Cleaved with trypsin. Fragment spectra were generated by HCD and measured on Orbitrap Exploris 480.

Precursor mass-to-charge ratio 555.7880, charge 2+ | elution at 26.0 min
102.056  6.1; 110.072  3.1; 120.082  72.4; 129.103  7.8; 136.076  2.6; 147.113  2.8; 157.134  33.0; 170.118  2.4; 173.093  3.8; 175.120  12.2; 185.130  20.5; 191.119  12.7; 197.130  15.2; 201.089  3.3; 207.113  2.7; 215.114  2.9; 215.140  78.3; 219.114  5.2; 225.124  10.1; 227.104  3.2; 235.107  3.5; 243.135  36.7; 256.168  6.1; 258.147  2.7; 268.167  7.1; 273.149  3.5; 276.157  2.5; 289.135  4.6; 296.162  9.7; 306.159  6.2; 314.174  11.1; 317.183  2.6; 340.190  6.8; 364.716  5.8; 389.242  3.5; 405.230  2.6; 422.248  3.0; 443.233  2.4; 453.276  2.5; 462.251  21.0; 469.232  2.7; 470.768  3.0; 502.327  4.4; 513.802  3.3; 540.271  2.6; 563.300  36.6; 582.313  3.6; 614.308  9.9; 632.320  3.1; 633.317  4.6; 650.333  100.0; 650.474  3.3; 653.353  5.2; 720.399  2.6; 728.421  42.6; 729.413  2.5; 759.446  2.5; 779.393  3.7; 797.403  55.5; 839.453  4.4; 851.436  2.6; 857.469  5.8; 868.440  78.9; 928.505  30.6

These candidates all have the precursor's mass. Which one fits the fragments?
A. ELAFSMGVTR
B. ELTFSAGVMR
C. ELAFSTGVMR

Answer: C (ELAFSTGVMR). Totals of matched b and y ions: 7 for A, 6 for B and 10 for C.

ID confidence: 99%
Assigned peaks: a1 = 102.056, Imm-F = 120.082, internal LA-CO = 157.134, y1 = 175.120, internal LA = 185.130, internal AF-CO = 191.119, internal FS-CO = 207.113, a2 = 215.140, internal AF = 219.114, b2-H2O = 225.124, internal FS = 235.107, b2 = 243.135, internal TGV = 258.147, y5-H2O²⁺ = 273.149, y2-NH3 = 289.135, b3-H2O = 296.162, y2 = 306.159, b3 = 314.174, y3 = 405.230, b4-H2O = 443.233, y4 = 462.251, y5 = 563.300, y6-H2O = 632.320, y6 = 650.333, y7-H2O = 779.393, y7 = 797.403, y8 = 868.440